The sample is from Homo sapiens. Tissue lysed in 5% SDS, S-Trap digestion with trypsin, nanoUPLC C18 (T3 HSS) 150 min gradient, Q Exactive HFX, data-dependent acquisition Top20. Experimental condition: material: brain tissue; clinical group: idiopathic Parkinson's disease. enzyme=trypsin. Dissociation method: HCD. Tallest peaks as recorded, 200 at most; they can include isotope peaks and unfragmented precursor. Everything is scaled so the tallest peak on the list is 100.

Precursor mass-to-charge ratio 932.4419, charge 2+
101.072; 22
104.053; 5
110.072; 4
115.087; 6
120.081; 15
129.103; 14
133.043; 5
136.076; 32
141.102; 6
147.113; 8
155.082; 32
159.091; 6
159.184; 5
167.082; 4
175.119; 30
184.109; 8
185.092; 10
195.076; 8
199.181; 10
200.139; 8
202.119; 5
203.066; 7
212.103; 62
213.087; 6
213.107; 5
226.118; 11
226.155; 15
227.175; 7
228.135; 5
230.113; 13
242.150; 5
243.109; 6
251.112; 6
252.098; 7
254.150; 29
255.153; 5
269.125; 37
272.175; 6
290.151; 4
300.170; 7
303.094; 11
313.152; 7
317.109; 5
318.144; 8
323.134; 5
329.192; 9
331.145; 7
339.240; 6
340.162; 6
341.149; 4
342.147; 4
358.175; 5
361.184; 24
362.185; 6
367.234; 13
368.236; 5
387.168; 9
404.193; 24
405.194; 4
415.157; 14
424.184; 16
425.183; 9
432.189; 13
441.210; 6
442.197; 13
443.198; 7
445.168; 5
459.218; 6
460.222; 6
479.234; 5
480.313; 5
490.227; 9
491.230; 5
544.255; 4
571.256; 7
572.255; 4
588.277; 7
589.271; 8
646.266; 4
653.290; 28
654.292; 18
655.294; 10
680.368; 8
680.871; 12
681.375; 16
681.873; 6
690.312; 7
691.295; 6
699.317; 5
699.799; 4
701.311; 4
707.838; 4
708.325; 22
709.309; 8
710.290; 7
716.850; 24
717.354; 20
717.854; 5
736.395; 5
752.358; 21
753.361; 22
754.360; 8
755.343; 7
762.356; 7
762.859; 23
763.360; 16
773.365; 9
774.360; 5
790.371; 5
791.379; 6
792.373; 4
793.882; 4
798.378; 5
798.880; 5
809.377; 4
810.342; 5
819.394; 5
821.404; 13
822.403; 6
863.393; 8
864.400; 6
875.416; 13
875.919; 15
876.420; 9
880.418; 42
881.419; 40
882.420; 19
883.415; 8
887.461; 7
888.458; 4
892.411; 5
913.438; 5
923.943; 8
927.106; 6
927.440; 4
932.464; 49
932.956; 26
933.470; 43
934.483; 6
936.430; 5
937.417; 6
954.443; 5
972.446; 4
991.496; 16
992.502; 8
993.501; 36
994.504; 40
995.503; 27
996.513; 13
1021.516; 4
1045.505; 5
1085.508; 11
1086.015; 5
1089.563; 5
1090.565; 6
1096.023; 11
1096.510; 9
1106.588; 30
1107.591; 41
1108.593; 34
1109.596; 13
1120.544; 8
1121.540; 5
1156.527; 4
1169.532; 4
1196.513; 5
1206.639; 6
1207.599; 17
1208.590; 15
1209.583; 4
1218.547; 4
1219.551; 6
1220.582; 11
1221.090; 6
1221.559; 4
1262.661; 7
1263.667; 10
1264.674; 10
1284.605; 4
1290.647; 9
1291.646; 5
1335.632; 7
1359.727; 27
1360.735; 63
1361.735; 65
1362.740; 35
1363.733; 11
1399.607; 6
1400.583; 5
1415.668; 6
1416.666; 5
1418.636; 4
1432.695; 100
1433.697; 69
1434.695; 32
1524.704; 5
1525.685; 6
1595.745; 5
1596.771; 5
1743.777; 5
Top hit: NPGYPQSEGLLGECMIR
Estimated confidence: near certain
Modified residues: none | Elemental formula: C79H126N22O26S2 | Monoisotopic mass: 1862.8655 Da | Precursor error: +2.0 ppm | Share of listed intensity explained: 30% | Bond coverage: 11 of 16 | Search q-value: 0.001 | Species: Homo sapiens | Order not shown by the fragments: G9-L10, G12-I16
Identified fragments:
* 1432.695 = y13
* 1433.697 = y13 13C
* 212.103 = b2
* 269.125 = b3
* 1434.695 = y13 13C2
* 136.076 = imm(Y)
* 175.119 = y1
* 716.850 = y13^2
* 404.193 = a4
* 708.325 = y6
* 101.072 = imm(Q)
* 717.354 = y13^2 13C
* 1207.599 = y11
* 991.496 = y9
* 875.919 = y16^2 13C
* 415.157 = b4-17
* 432.189 = b4
* 821.404 = y7
* 875.416 = y16^2
* 442.197 = int PQSE
* 876.420 = y16^2 13C2
* 195.076 = b2-17
* 318.144 = int PGY
* 923.943 = p-17^2
* 184.109 = a2
* 1120.544 = y10
* 992.502 = y9 13C
* 313.152 = int PQS
* 252.098 = b3-17
* 690.312 = y6-18
* 1335.632 = y12
* 443.198 = int PQSE 13C
* 691.295 = y6-17
* 822.403 = y7 13C
* 1415.668 = y13-17
* 251.112 = b3-18
* 717.854 = y13^2 13C2
* 213.107 = b2 13C
* 798.880 = y14^2 13C
* 1121.540 = y10 13C
* 104.053 = imm(M)
* 1595.745 = y14
* 798.378 = y14^2
* 1416.666 = y13-17 13C
* 707.838 = y13-18^2
* 405.194 = a4 13C